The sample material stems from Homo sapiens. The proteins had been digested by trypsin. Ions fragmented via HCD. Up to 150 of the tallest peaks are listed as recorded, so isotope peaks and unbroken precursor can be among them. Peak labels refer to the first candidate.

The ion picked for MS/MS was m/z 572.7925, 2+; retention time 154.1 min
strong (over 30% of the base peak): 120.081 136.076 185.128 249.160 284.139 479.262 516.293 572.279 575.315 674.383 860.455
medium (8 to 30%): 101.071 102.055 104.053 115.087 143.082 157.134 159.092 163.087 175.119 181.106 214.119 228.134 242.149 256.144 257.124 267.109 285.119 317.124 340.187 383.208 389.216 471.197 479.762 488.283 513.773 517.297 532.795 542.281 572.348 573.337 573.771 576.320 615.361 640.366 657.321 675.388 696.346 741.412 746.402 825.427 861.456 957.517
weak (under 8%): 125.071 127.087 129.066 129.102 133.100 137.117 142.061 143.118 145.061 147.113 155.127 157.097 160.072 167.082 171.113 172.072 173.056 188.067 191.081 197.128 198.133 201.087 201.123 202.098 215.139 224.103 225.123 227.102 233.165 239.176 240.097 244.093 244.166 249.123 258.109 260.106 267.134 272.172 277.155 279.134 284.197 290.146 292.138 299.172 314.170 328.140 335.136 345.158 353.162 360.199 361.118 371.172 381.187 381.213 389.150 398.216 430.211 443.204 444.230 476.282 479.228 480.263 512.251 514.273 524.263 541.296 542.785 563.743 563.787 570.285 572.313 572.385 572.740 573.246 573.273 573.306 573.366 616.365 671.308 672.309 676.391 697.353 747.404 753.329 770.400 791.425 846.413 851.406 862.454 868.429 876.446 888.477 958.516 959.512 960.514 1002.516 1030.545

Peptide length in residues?
The peptide is 10 residues long.

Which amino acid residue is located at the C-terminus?
Arginine [R].

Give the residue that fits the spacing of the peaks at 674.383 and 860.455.
Observed 186.072, residue mass 186.079, matched to tryptophan (W).

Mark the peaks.
159.092  immonium W
160.072  a2
175.119  y1
188.067  b2
257.124  a3
267.109  b3-18
285.119  b3
290.146  y2
314.170  internal VVD
353.162  internal SPW-18
371.172  internal SPW
383.208  internal PWV
389.216  y3
443.204  a4
471.197  b4
479.262  y8(2+)
479.762  y8(2+) iso1
480.263  y8(2+) iso2
488.283  y4
513.773  y9-18(2+)
514.273  y9-18(2+) iso1
563.787  precursor-18(2+)
575.315  y5
576.320  y5 iso1
674.383  y6
675.388  y6 iso1
676.391  y6 iso2
860.455  y7
861.456  y7 iso1
862.454  y7 iso2
957.517  y8
958.516  y8 iso1

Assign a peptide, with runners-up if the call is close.
(carb)-GSPWVSVVDR - high

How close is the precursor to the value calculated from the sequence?
Theoretical m/z 572.7909; mass error +2.8 ppm.

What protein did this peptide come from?
DNA-3-methyladenine glycosylase (MPG, P29372), residues 281 to 290.

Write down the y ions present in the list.
y1, y2, y3, y4, y5, y6, y7 and y8.

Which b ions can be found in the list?
b2, b3 and b4.